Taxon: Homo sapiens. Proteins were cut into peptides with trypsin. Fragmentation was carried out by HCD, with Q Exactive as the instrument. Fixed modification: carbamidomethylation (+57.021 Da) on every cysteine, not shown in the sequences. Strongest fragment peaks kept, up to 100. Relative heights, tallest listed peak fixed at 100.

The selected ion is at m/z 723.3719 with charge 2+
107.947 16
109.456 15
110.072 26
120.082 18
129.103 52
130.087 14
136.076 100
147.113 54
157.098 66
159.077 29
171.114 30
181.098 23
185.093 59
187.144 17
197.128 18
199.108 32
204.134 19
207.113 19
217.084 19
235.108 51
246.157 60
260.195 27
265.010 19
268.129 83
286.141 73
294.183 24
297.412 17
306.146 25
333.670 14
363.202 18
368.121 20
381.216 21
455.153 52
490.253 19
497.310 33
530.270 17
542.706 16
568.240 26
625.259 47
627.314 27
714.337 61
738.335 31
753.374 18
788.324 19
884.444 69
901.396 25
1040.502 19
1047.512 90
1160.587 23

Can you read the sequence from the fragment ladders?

In neutral form, the 2+ precursor at m/z 723.3719 has a mass of 1444.729 Da.

y ions, from the C-terminus, starting at water plus a proton (19.018):
y1 147.113: +128.095 = K
y2 260.195: +113.082 = L/I
y4 490.253: +230.058 = tentatively D + D
y5 627.314: +137.061 = H
y6 714.337: +87.023 = S
y8 884.444: +170.107 = a gap that could be A + V, or G + L/I
y9 1047.512: +163.068 = Y
y10 1160.587: +113.075 = L/I
From the final y ion to the whole peptide (MH+): 285.15 = a gap that could be E + R, or V + W

We read the b series from the N-terminus, starting from a proton (1.007):
b2 185.093: +184.086 = a gap that could be P + S
b3 286.141: +101.048 = T

Partial sequence: {184.086}TLY{170.107}SH{230.058}LK. Mass does not tell L from I, so L stands for either.

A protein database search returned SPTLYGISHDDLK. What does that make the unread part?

SP accounts for the 184.086 gap (calc. 184.085).
GI accounts for the 170.107 gap (calc. 170.106).
DD accounts for the 230.058 gap (calc. 230.054).
The peptide's calculated mass is 1444.720 Da.

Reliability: 0.99
Marked peaks: 110.072 immonium H; 129.103 y1-H2O; 130.087 y1-NH3; 136.076 immonium Y; 147.113 y1; 157.098 a2; 171.114 internal GI; 181.098 internal PT-H2O; 185.093 b2; 199.108 internal PT; 260.195 y2; 268.129 b3-H2O; 286.141 b3; 368.121 internal HDD; 381.216 b4-H2O; 455.153 internal SHDD; 490.253 y4; 627.314 y5; 714.337 y6; 884.444 y8; 1047.512 y9; 1160.587 y10